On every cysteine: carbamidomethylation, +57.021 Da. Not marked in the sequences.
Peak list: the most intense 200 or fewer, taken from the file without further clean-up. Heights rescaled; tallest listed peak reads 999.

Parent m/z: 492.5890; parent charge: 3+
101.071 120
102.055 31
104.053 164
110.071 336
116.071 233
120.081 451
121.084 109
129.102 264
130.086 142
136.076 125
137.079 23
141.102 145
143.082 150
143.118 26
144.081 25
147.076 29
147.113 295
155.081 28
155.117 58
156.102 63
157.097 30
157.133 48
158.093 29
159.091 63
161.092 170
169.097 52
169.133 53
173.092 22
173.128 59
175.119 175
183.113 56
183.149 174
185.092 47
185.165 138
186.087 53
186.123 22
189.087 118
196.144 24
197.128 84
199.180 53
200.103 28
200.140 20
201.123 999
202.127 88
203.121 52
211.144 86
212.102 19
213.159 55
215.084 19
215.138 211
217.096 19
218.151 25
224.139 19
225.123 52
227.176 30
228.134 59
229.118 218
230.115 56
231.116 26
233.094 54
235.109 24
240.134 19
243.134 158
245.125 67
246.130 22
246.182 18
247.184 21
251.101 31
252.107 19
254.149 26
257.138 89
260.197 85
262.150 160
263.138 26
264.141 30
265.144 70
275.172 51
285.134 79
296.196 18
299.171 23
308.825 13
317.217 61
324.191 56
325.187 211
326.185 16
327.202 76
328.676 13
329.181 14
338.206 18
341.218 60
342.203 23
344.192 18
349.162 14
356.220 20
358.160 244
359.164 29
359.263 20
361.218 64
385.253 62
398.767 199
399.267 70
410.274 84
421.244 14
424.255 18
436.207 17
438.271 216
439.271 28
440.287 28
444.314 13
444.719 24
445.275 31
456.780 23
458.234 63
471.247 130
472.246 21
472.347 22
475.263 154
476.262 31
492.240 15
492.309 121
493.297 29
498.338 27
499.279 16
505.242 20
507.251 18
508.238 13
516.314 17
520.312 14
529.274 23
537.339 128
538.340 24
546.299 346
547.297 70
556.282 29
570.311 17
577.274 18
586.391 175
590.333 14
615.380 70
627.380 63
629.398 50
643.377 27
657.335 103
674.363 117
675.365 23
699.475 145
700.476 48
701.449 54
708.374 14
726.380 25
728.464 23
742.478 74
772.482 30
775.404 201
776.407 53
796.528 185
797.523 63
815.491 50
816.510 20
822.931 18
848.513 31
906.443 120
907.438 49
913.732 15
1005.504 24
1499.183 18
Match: DIELVMTQANVSR, probability 99%
PTMs: none; Precursor error: +0.1 ppm; Backbone bonds with an ion: 11 of 12; Measured neutral mass: 1474.745 Da; Stretches of unproven order: D1-I2
Assigned peaks:
175.119	y1
262.150	y2
361.218	y3
475.263	y4
546.299	y5
674.363	y6
775.404	y7
906.443	y8
1005.504	y9
229.118	b2
358.160	b3
471.247	b4
570.311	b5
158.093	y1-NH3
245.125	y2-NH3
344.192	y3-NH3
458.234	y4-NH3
529.274	y5-NH3
265.144	y5-NH3 2+
657.335	y6-NH3
328.676	y6-H2O 2+
444.719	y8-H2O 2+
201.123	a2
324.191	internal ELV-H2O
338.206	internal IEL-H2O
342.203	internal ELV
356.220	internal IEL
101.071	Imm-Q
102.055	Imm-E
104.053	Imm-M
202.127	a2 13C
246.130	y2-NH3 13C
359.164	b3 13C
472.246	b4 13C
476.262	y4 13C
547.297	y5 13C
675.365	y6 13C
776.407	y7 13C

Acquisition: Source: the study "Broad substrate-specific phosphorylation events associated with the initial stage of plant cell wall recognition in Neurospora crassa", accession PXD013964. The sample was sourced from Neurospora crassa. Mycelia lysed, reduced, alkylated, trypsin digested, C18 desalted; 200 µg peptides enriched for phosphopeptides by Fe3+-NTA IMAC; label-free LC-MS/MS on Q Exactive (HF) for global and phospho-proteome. The sample: strain: FGSC 2489; genotype: wild type; medium: Vogel's salts, pre-grown on 2% sucrose; treatment: glucomannodextrins; dose: 2 mM; time: 2 minute. Protease for the digest: trypsin.